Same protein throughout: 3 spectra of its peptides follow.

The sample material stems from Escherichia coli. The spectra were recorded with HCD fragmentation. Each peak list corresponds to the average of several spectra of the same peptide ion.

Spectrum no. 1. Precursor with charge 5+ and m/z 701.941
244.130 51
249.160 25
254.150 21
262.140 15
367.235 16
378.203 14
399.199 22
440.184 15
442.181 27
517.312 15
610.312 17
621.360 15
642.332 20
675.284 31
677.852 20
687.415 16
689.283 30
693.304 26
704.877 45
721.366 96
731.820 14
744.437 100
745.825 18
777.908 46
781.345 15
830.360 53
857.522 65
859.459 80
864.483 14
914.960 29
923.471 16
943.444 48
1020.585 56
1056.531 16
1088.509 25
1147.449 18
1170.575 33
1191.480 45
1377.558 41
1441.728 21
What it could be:
#1 VMDSLDHFMDWLAVQYISALNIIHYMHDK (confidence 99%)
Explained peaks: y2-H2O = 244.13; y2 = 262.14; y3 = 399.20; y10²⁺ = 642.33; y11²⁺ = 677.85; b11²⁺ = 689.28; y5 = 693.30; y12²⁺ = 721.37; b12²⁺ = 745.83; y13²⁺ = 777.91; b13²⁺ = 781.35; y6 = 830.36; y15-NH3²⁺ = 914.96; y15²⁺ = 923.47; y7 = 943.44; y8 = 1056.53; y9 = 1170.58; b10 = 1191.48; b11 = 1377.56; y12 = 1441.73

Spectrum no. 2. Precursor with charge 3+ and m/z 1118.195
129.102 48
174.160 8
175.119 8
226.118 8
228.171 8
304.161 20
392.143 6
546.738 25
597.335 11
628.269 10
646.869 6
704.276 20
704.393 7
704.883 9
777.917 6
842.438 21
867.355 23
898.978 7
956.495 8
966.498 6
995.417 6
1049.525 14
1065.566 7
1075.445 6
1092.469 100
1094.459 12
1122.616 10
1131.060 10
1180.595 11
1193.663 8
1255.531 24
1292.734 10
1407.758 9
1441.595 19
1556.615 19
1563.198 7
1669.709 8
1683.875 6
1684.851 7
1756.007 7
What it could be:
#1 VKPIRDENGLAVDFEIDGEYPQYGNNDER (confidence 99%)
Explained peaks: y1 = 175.12; internal-PQ = 226.12; b2 = 228.17; y2 = 304.16; internal-DFE = 392.14; y9²⁺ = 546.74; b11²⁺ = 597.34; y10²⁺ = 628.27; b12²⁺ = 646.87; b14²⁺ = 777.92; b15²⁺ = 842.44; y7 = 867.36; b16²⁺ = 898.98; b17²⁺ = 956.50; y8 = 995.42; b19²⁺ = 1049.53; y9-NH3 = 1075.45; y9 = 1092.47; b10 = 1122.62; b20²⁺ = 1131.06; b11 = 1193.66; y10 = 1255.53; b12 = 1292.73; b13 = 1407.76; y12 = 1441.60; y13 = 1556.62; y27²⁺ = 1563.20; y14 = 1669.71; b15 = 1683.88

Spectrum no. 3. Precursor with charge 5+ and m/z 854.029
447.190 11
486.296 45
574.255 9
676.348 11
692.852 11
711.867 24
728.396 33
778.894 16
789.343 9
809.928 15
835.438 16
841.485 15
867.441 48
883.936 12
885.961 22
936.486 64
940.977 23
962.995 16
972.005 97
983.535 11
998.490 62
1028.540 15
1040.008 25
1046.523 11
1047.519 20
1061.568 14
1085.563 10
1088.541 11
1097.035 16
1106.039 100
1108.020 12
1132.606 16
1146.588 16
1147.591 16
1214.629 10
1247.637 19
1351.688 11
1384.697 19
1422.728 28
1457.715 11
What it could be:
#1 VMEGIRIENATHAPVDFDTNIATTITAHDAGYINQPLEK (confidence 99%)
Explained peaks: y4 = 486.30; internal-PVDFD = 574.26; b12²⁺ = 676.35; y12²⁺ = 692.85; b13²⁺ = 711.87; y6 = 728.40; y14²⁺ = 778.89; b15²⁺ = 809.93; y15²⁺ = 835.44; y7 = 841.49; b16²⁺ = 867.44; y16²⁺ = 885.96; y17²⁺ = 936.49; b17²⁺ = 940.98; y18-H2O²⁺ = 963.00; y18²⁺ = 972.01; b18²⁺ = 998.49; y19²⁺ = 1028.54; b19-H2O²⁺ = 1040.01; y9 = 1061.57; y20²⁺ = 1085.56; b20-H2O²⁺ = 1097.04; b20²⁺ = 1106.04; y10 = 1132.61; b11 = 1214.63; y11 = 1247.64; b12 = 1351.69; y12 = 1384.70; b13 = 1422.73

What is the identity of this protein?
PFL-like enzyme TdcE (tdcE, P42632).

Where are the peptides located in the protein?
VMEGIRIENATHAPVDFDTNIATTITAHDAGYINQPLEK (62-100), VMDSLDHFMDWLAVQYISALNIIHYMHDK (480-508), VKPIRDENGLAVDFEIDGEYPQYGNNDER (549-577).

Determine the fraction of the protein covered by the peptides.
97 of 764 residues (13%).